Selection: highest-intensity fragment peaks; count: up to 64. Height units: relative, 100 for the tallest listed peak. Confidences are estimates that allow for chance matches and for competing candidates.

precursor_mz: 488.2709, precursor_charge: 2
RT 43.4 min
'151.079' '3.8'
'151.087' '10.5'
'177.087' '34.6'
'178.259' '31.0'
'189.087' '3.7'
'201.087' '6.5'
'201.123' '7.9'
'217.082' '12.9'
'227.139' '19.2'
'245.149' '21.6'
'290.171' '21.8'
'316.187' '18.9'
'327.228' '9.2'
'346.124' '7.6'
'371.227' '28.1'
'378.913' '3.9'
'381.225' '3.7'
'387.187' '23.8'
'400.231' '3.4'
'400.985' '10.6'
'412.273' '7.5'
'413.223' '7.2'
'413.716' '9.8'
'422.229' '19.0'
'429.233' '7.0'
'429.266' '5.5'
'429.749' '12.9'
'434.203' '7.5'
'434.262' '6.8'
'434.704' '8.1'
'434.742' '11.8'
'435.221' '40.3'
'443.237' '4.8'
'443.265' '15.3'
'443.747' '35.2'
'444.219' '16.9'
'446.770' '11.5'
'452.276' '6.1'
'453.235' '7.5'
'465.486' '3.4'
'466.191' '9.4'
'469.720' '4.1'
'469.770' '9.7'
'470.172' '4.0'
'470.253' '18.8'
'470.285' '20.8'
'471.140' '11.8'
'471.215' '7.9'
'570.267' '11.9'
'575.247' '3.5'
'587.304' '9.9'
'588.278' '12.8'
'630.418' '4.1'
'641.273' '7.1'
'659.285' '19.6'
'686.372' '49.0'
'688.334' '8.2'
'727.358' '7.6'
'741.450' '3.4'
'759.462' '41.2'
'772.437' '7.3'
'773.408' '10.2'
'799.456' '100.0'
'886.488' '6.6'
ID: SEEKLVISA (very strong, 99%)
Monoisotopic mass: 974.5284 Da; Precursor error: -1.2 ppm; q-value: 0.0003; Source protein: Exocyst complex component 4 (EXOC4, Q96A65); Position in protein: 629-637; Protein's organism: Homo sapiens; Neutral mass: 974.527 Da; Order not fixed by the main ion series: S1-E2, K4-L5
Assigned peaks:
b7	799.456
b6	686.372
y7	759.462
b8²⁺	443.747
y2	177.087
y4-H2O	371.227
int EEK	387.187
y3	290.171
b2	217.082
b8-H2O²⁺	434.742
b5	587.304
int IS	201.123
b3	346.124
b8	886.488
y6	630.418
a2	189.087
y7-H2O	741.450
b7²⁺	400.231

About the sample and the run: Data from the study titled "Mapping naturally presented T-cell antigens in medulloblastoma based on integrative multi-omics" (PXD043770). Species: Homo sapiens. Which protease was used? None; the peptides were measured undigested. The instrument was Orbitrap Fusion Lumos, and the fragmentation method was CID.